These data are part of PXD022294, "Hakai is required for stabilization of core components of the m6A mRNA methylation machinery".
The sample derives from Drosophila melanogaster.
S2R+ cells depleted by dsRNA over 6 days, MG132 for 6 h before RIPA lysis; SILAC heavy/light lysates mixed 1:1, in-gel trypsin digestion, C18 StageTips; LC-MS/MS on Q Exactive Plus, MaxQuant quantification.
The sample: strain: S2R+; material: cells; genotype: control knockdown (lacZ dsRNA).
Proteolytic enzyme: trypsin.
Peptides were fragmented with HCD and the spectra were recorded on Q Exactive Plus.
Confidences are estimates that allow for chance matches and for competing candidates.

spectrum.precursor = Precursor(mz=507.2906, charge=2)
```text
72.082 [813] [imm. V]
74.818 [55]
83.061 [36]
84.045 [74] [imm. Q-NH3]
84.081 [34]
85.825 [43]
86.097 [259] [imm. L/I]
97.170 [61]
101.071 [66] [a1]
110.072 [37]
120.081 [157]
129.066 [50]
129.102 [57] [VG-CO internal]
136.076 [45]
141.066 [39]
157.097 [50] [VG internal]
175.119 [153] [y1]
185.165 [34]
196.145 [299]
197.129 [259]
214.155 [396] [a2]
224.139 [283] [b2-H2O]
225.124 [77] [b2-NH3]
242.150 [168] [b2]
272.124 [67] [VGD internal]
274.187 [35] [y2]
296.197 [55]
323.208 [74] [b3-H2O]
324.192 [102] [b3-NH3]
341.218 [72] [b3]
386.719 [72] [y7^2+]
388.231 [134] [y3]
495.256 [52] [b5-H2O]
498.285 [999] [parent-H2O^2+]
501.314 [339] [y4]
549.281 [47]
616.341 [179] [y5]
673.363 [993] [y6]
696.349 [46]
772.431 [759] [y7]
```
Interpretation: QLVGDINVR
Probability: 99%
Modified residues: none; Molecular formula: C43H76N14O14; Calculated monoisotopic mass: 1012.5665 Da; Cleavages seen: 7 of 8; Observed mass: 1012.567 Da; Residues whose order the peaks leave open: Q1-L2